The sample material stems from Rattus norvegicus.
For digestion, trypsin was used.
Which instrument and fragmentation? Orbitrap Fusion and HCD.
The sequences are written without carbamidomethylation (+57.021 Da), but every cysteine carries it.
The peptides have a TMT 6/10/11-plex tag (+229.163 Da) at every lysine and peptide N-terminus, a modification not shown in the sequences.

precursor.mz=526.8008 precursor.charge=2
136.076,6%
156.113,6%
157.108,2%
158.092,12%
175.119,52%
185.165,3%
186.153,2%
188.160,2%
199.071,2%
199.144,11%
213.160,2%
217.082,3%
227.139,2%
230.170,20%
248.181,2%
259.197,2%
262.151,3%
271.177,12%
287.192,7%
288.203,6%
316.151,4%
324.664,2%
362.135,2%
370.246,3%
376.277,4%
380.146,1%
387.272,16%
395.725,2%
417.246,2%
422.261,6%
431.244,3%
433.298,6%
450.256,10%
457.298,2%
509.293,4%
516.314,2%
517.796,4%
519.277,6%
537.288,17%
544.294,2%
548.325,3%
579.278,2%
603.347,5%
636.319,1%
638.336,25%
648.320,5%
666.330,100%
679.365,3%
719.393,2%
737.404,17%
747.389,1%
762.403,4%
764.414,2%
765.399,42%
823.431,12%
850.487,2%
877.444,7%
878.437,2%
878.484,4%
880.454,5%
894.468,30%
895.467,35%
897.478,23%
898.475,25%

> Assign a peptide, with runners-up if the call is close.
  GYSEVLR | 0.99

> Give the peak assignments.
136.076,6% Imm-Y
156.113,6% none
157.108,2% y1-H2O
158.092,12% y1-NH3
175.119,52% y1
185.165,3% internal-VL-CO
186.153,2% none
188.160,2% none
199.071,2% internal-SE-H2O
199.144,11% none
213.160,2% internal-VL
217.082,3% internal-SE
227.139,2% none
230.170,20% cleaved tag
248.181,2% none
259.197,2% a1
262.151,3% none
271.177,12% y2-NH3
287.192,7% b1
288.203,6% y2
316.151,4% internal-SEV
324.664,2% none
362.135,2% internal-YSE-H2O
370.246,3% y3-NH3
376.277,4% none
380.146,1% internal-YSE
387.272,16% y3
395.725,2% none
417.246,2% none
422.261,6% a2
431.244,3% none
433.298,6% none
450.256,10% b2
457.298,2% none
509.293,4% a3
516.314,2% y4
517.796,4% prec-H2O^2
519.277,6% b3-H2O
537.288,17% b3
544.294,2% none
548.325,3% none
579.278,2% none
603.347,5% y5
636.319,1% none
638.336,25% a4
648.320,5% b4-H2O
666.330,100% b4
679.365,3% none
719.393,2% none
737.404,17% a5
747.389,1% b5-H2O
762.403,4% none
764.414,2% none
765.399,42% b5
823.431,12% none
850.487,2% a6
877.444,7% none
878.437,2% none
878.484,4% b6
880.454,5% none
894.468,30% none
895.467,35% none
897.478,23% none
898.475,25% none

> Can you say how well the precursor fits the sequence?
Error in ppm: +0.5 (calculated m/z 526.8005).